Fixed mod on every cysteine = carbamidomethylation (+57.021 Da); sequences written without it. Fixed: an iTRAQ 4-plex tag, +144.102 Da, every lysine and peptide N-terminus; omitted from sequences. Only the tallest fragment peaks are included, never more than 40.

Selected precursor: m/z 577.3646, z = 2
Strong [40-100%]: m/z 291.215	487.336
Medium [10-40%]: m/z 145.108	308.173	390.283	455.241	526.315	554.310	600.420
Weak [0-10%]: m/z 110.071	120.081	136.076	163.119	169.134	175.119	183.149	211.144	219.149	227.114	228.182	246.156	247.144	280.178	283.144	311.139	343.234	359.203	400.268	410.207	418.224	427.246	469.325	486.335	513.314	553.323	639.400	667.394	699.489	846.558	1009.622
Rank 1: YFVLPVK
Confidence in the match: almost certain
Modified residues: only the fixed ones | Formula: C53[13C]6H92N10[15N]2O11 | Calculated mass: 1152.7151 Da | Explained intensity: 84% | Bond coverage: 6 of 6 | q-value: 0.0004 | Species: Mus musculus | Observed mass: 1152.715 Da | Cleavage: one end was not made by the enzyme | Stretches of unproven order: none
Ions assigned: y1+ = 291.215, y2+ = 390.283, y3+ = 487.336, y4+ = 600.420, y5+ = 699.489, y6+ = 846.558, b1+ = 308.173, b2+ = 455.241, b3+ = 554.310, b4+ = 667.394, y3-H2O+ = 469.325, a1+ = 280.178, a2+ = 427.246, a3+ = 526.315, a4+ = 639.400, internal-LP-CO = 183.149, internal-LP = 211.144, internal-FV-CO = 219.149, internal-FV = 247.144, immonium F = 120.081, immonium Y = 136.076, whole tag = 145.108

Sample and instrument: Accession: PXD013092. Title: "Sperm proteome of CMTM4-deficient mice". Source organism: Mus musculus. The sample: material: sperm; itraq mix: Cmtm4 knockout and wild type. Proteolysis was carried out with trypsin. Data were collected on Q Exactive.